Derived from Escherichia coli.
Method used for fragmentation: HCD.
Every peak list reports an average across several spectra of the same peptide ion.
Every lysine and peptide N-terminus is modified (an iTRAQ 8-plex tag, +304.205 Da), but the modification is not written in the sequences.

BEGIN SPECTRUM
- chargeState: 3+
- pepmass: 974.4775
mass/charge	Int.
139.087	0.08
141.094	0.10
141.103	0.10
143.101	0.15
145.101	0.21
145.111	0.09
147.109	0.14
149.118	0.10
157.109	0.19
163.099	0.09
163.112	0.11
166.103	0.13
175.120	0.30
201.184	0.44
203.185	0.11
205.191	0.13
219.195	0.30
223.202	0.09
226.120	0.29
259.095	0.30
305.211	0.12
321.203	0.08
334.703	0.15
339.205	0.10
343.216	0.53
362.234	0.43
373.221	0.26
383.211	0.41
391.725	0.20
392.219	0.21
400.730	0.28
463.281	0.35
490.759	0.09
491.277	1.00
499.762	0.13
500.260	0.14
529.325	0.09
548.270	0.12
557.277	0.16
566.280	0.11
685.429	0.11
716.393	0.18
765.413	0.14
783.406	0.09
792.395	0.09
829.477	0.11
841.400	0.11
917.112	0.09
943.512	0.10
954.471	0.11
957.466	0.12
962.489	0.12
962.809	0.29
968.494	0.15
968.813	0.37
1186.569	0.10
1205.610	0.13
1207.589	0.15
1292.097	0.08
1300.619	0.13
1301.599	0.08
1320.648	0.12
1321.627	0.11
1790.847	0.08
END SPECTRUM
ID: GEPQINFDDIELDDTDDRRPTR
How sure: 0.99
Molecular formula: C115[13C]7H193N36[15N]O46
Calculated mass: 2920.4106 Da
Explained intensity: 57%
Bond coverage: 13 of 21
Protein: Cell division protein DamX (damX, P11557)
Explained peaks:
175.120	y1
373.221	y3
529.325	y4
685.429	y5
343.216	y5^2
400.730	y6^2
566.280	y9^2
362.234	b1
491.277	b2
716.393	b4
829.477	b5
943.512	b6
1205.610	b8
1320.648	b9
157.109	y1-H2O
334.703	y5-NH3^2
391.725	y6-H2O^2
392.219	y6-NH3^2
499.762	y8-H2O^2
500.260	y8-NH3^2
557.277	y9-H2O^2
792.395	y13-H2O^2
1207.589	y20-NH3^2
463.281	a2
968.494	precursor-H2O^3
968.813	precursor-NH3^3
226.120	int. PQ
339.205	int. PQI
305.211	tag ion